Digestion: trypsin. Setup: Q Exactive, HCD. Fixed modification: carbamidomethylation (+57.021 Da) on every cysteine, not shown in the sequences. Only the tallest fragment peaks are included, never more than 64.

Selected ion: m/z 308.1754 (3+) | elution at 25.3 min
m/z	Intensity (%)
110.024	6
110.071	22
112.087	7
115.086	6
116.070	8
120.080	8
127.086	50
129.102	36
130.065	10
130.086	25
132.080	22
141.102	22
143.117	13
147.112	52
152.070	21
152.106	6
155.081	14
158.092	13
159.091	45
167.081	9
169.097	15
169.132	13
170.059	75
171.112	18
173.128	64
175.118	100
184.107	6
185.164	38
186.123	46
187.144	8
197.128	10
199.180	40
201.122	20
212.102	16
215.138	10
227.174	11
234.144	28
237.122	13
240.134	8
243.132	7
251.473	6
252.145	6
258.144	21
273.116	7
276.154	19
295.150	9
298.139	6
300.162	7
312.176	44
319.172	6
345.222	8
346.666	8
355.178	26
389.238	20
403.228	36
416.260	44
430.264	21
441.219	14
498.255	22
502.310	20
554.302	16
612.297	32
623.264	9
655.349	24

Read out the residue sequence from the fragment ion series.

Precursor neutral mass is 921.504 Da (m/z 308.1754, charge state 3+).

y series, read from the C-terminus, starting from water plus a proton (19.018):
y1 175.118: +156.100 = R
y2 312.176: +137.058 = H
y3 441.219: +129.043 = E
y4 554.302: +113.083 = L/I
y5 655.349: +101.047 = T
From: last y ion; to: whole peptide (MH+); difference: 267.16 = a gap of unknown composition

Reading, N- to C-terminus: <gap 267.16>TLEHR (unresolved stretches are given as masses). Leu and Ile weigh the same, so both are written L.

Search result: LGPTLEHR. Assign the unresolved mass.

- LGP: calculated 267.158, observed 267.16
The whole peptide comes to 921.503 Da, against 921.504 measured.

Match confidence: 99%
Explained peaks:
175.118  y1
312.176  y2
655.349  y5
110.071  Imm-H
171.112  b2
554.302  y4
441.219  y3
158.092  y1-NH3
143.117  a2
295.150  y2-NH3
112.087  Imm-R-NH3
251.473  y6^3
319.172  y5-H2O^2